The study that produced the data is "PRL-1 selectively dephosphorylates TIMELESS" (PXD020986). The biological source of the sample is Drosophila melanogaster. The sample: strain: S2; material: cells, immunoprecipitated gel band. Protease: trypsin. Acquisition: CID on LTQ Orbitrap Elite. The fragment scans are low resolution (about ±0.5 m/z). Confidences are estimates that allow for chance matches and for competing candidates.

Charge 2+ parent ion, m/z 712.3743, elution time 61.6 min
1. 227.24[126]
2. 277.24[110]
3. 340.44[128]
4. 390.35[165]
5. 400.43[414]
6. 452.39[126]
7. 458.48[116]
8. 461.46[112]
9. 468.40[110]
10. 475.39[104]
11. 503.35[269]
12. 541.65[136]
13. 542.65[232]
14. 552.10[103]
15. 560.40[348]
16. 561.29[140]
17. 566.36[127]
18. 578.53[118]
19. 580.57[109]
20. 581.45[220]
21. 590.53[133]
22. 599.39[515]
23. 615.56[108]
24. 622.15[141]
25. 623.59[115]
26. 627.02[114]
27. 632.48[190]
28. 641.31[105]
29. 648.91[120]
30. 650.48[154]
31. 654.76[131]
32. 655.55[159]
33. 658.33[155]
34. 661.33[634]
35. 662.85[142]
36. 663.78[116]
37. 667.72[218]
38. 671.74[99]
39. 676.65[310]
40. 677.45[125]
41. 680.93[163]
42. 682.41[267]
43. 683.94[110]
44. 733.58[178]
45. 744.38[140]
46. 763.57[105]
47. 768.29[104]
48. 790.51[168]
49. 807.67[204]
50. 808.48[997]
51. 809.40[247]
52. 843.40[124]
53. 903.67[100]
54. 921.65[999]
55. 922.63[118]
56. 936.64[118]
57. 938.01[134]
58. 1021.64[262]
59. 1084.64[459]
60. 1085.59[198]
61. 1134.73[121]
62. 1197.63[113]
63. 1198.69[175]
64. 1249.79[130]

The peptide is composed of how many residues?
Its length is 11 residues.

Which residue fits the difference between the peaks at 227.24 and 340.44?
The spacing of 113.20 matches leucine or isoleucine (L/I), whose residue mass is 113.08.

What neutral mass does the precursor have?
The m/z less the proton mass (1.00728), all multiplied by 2, is 1422.734 Da.

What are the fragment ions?
227.24 b2; 340.44 b3; 400.43 y3; 461.46 y7(2+); 475.39 a4; 503.35 b4; 560.40 y4; 561.29 y4 13C; 599.39 y9(2+); 661.33 y5; 763.57 b6; 790.51 y6-18; 808.48 y6; 809.40 y6 13C; 921.65 y7; 922.63 y7 13C; 1084.64 y8; 1085.59 y8 13C; 1197.63 y9; 1249.79 b10

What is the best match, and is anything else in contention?
#1 LLLYLM[Oxidation]TC[Carbamidomethyl]PQR (almost certain)

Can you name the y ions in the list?
y3, y4, y5, y6, y7, y8 and y9.

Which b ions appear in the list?
b2, b3, b4, b6 and b10.